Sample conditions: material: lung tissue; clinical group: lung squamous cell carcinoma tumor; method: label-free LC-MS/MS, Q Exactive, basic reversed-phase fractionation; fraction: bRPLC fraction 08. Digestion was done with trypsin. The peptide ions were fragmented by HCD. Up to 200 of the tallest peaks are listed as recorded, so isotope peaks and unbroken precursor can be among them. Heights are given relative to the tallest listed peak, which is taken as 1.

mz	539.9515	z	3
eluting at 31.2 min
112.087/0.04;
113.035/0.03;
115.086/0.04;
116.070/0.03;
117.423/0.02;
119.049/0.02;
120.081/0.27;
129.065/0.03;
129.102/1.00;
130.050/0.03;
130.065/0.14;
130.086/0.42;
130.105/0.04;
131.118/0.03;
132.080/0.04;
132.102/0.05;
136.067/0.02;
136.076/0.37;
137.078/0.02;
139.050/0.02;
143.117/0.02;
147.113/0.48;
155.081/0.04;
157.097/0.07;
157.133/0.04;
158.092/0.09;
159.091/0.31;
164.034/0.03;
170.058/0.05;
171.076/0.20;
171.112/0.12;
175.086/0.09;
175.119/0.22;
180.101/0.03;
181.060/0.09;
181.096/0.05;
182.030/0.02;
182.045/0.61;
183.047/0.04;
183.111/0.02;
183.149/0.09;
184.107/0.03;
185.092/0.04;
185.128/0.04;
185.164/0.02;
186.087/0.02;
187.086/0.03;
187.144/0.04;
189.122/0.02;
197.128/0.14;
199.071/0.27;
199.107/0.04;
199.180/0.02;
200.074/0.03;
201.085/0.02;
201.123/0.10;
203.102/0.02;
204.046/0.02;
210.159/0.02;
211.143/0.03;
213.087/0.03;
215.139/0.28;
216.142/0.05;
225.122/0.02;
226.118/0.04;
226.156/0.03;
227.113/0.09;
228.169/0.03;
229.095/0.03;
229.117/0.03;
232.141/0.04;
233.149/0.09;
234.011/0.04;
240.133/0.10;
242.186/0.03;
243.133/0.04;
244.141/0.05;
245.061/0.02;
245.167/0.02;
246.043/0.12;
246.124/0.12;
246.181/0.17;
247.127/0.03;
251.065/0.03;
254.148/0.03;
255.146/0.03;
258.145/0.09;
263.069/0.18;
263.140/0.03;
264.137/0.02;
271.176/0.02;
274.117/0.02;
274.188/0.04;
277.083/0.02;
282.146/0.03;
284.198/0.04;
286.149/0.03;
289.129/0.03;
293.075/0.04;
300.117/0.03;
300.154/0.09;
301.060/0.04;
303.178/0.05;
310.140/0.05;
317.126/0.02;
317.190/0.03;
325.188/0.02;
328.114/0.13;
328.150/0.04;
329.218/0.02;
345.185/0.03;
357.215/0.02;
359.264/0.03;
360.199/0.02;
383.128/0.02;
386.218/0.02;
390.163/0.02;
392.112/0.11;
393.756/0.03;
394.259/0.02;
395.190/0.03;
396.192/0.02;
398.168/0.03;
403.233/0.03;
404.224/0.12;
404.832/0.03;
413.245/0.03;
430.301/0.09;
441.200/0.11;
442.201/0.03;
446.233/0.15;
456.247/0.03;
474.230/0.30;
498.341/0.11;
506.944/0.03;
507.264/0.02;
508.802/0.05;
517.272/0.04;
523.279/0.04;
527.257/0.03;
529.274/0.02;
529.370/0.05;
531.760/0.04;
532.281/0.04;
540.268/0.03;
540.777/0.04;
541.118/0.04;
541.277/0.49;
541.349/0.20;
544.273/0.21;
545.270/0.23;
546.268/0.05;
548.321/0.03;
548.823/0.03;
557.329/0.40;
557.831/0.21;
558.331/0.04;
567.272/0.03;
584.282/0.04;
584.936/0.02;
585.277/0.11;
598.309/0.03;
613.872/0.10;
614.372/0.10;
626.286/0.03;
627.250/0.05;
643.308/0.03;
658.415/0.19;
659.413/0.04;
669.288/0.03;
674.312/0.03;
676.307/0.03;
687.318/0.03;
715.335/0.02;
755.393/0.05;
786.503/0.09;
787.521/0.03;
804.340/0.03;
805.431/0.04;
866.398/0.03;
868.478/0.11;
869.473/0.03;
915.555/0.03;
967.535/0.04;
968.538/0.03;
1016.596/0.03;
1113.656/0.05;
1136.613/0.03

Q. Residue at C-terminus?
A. K, that is, lysine.

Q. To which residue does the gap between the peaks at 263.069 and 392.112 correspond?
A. The gap amounts to 129.043; the matching residue is glutamate (E) at residue mass 129.043.

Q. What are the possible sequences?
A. DM(+15.99)ELPTEKEVALVK (prob. 0.99)

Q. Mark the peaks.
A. 129.102: y_1-H2O; 147.113: y_1; 130.086: y_1-NH3; 557.329: y_10²⁺; 199.071: b_2-CH4SO; 557.831: y_10²⁺+i; 658.415: y_6; 263.069: b_2; 246.181: y_2; 328.114: b_3-CH4SO; 441.200: b_4-CH4SO; 392.112: b_3; 613.872: y_11²⁺; 614.372: y_11²⁺+i; 430.301: y_4; 786.503: y_7; 300.154: EVA internal; 508.802: y_9²⁺; 529.370: y_5; 310.140: PTE-H2O internal; 1113.656: y_10; 558.331: y_10²⁺+2i; 284.198: VAL internal; 328.150: PTE internal; 659.413: y_6+i; 228.169: y_2-H2O; 393.756: y_7²⁺; 456.247: PTEK internal; 1016.596: y_9; 915.555: y_8; 200.074: b_2-CH4SO+i; 282.146: EVA-H2O internal; 442.201: b_4-CH4SO+i; 359.264: y_3; 548.823: y_10-H2O²⁺+i; 548.321: y_10-H2O²⁺; 394.259: y_7²⁺+i; 245.061: b_2-H2O; 357.215: KEV internal

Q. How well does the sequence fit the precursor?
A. The calculated m/z comes out at 539.9517, for an error of -0.3 ppm.

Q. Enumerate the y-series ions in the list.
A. y1, y2, y3, y4, y5, y6, y7, y8, y9, y10 and y11.